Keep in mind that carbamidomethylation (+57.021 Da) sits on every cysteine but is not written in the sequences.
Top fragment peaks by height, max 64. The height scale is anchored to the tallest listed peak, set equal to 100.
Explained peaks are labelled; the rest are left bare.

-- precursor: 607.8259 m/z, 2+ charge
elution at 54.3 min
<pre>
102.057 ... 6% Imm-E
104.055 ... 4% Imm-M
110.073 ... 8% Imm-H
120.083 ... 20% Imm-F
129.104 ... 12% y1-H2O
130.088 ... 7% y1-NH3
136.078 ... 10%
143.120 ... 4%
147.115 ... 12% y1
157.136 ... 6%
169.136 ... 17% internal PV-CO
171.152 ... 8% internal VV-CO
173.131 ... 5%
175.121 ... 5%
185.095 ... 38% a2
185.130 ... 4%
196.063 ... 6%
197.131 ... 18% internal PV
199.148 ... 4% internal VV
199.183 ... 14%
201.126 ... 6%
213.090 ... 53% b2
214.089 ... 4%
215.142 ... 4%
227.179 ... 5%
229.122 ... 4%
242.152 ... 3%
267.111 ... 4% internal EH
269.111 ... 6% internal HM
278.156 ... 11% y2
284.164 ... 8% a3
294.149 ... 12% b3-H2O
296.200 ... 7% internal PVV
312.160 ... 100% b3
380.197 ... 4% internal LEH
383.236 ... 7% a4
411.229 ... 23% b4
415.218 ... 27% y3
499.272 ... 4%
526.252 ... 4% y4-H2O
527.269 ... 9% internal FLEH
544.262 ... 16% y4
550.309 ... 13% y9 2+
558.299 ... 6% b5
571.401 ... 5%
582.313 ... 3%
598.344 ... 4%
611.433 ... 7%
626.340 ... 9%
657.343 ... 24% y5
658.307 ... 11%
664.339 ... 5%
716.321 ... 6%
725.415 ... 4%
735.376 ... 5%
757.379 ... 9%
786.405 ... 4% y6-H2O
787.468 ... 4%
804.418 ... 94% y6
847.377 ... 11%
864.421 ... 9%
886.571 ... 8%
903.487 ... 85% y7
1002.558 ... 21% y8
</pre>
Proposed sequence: DPVVFLEHMK (99%)
Matched intensity: 79%; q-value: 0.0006; Residues the ladder does not order: none

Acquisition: Recorded for this sample: material: bacterial cells; medium: meat simulation medium; time: exponential growth phase. Protease used: trypsin. Measured on Q Exactive HF-X (HCD).